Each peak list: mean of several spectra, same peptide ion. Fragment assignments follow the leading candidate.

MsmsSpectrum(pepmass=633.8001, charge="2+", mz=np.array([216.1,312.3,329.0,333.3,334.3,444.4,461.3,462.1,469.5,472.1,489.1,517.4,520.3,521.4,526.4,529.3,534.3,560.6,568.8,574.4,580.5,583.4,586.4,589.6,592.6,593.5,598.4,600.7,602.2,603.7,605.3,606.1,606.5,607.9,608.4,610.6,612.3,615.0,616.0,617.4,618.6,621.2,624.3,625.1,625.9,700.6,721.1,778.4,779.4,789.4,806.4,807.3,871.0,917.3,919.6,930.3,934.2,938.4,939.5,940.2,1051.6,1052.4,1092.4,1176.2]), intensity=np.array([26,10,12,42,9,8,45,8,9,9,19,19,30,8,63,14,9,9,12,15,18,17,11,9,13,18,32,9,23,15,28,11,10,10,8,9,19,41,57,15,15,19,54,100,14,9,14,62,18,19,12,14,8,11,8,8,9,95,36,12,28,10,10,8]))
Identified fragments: y_3 +GTR (333.3) | y_4 +Q (461.3) | y_5 +I (574.4) | y_7 +GM[Oxidation] (778.4) | y_8 +C[Carbamidomethyl] (938.4) | y_9 +I (1051.6) | y_9^2 (526.4) | y_10^2 +N (583.4) | b_2 +TN (216.1) | b_4 +IC[Carbamidomethyl] (489.1) | b_7 +GM[Oxidation]I (806.4) | b_10 +QGT (1092.4) | y_4-NH3 (444.4) | b_4-NH3 (472.1) | b_5-NH3 (529.3) | b_7-NH3 (789.4) | b_8-NH3 (917.3) | p-H2O^2 (625.1) | y_4 iso1 (462.1) | y_7 iso1 (779.4) | y_8 iso1 (939.5) | y_9 iso1 (1052.4)
Shortlist:
- TNIC[Carbamidomethyl]GM[Oxidation]IQGTR	99%
Matched intensity: 50% | Backbone bonds with an ion: 8 of 10 | Protein: Meprin A subunit alpha (Mep1a, Q64230) | Taxon: Rattus norvegicus | Residues whose order the peaks leave open: G5-M6, G9-T10

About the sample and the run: The sample was obtained from Rattus norvegicus. Tandem mass spectra were obtained by CID. Fragment m/z values are accurate only to about 0.5.